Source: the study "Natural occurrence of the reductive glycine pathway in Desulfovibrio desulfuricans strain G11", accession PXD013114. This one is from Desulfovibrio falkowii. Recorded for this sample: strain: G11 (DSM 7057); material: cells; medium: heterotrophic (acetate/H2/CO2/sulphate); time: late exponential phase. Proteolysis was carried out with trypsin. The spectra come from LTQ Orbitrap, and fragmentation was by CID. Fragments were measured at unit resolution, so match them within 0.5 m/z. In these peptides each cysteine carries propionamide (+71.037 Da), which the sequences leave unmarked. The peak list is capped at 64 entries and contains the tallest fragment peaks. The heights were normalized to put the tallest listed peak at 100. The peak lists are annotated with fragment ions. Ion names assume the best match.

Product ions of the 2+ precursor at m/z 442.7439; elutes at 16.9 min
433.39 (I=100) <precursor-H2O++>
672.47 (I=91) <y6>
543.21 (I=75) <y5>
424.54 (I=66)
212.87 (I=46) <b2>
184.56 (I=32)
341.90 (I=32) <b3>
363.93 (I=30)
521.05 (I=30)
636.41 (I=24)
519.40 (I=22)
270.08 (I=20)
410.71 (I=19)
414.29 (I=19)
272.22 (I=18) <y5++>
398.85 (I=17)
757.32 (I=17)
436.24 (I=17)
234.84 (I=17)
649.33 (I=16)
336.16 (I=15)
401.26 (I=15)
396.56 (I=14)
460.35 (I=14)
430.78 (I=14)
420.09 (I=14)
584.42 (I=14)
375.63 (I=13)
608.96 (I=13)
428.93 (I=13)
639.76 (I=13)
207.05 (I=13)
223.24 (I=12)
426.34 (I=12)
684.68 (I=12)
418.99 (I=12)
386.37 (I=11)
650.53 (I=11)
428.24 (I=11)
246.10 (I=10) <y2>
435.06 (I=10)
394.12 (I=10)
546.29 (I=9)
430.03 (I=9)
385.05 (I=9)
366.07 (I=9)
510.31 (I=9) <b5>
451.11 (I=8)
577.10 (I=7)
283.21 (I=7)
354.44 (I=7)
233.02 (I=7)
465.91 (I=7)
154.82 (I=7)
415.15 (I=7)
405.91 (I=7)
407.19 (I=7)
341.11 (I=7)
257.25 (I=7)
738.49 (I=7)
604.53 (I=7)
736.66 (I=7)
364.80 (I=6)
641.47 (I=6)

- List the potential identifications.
  VLEPAEAR
Est. probability: 0.95
Other possibilities: -

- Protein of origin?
  Uncharacterized protein (Defa_00610, A0ABQ0E4B1), residues 131 to 138.

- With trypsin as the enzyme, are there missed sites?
  It has none.